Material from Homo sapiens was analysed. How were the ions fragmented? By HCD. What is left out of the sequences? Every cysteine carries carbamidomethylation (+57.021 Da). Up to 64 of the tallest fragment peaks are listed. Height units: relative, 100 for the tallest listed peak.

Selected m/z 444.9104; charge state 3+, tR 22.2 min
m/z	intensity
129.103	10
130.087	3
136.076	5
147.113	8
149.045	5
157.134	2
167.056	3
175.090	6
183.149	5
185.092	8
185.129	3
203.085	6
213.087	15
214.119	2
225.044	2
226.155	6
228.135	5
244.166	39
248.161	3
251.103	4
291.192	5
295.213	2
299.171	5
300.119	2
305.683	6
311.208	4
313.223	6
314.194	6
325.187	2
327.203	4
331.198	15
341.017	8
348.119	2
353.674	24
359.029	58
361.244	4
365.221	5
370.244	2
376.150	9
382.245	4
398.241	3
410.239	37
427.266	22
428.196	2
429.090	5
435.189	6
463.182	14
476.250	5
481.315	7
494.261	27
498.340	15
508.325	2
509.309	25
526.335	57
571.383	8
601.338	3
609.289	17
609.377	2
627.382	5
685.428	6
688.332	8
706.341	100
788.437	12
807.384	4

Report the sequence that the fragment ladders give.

The precursor at m/z 444.9104 with charge 3+ has a neutral mass of 1331.709 Da.

The y ions, taken from the C-terminus, build up from water plus a proton (19.018):
y1 147.113: +128.095 = K
y2 244.166: +97.053 = P
y3 331.198: +87.032 = S
y4 494.261: +163.063 = Y
y5 609.289: +115.028 = D
y6 706.341: +97.052 = P
y7 807.384: +101.043 = T
From the final y ion to the whole peptide (MH+): 525.33 = an open gap

b ladder, read from the N-terminal end, beginning with a proton (1.007):
b? 313.223: +312.216 = perhaps R + R
b? 427.266: +114.043 = N
b? 526.335: +99.069 = V
b? 627.382: +101.047 = T

These steps get as far as <312.216>NVTPDYSPK, leaving the gaps open.

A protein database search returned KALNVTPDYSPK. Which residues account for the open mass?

KAL accounts for the 312.216 gap (calc. 312.216).
Total: 1331.709 Da calculated, 1331.709 Da from the precursor.

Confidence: 99%
Explained peaks: 129.10: y1-H2O; 130.09: y1-NH3; 136.08: imm(Y); 147.11: y1; 157.13: internal-AL-CO; 185.09: internal-SP; 185.13: internal-AL; 213.09: internal-PD; 214.12: internal-NV; 226.16: y2-H2O; 228.14: internal-LN; 244.17: y2; 251.10: internal-YS; 295.21: b3-H2O; 299.17: internal-ALN; 305.68: b6-NH3^2; 313.22: b3; 314.19: b6^2; 327.20: internal-LNV; 331.20: y3; 353.67: y6^2; 376.15: internal-PDY; 398.24: internal-ALNV; 410.24: b4-NH3; 427.27: b4; 463.18: internal-PDYS; 476.25: y4-H2O; 494.26: y4; 498.34: a5; 508.33: b5-H2O; 509.31: b5-NH3; 526.34: b5; 609.29: y5; 609.38: b6-H2O; 627.38: b6; 688.33: y6-H2O; 706.34: y6; 807.38: y7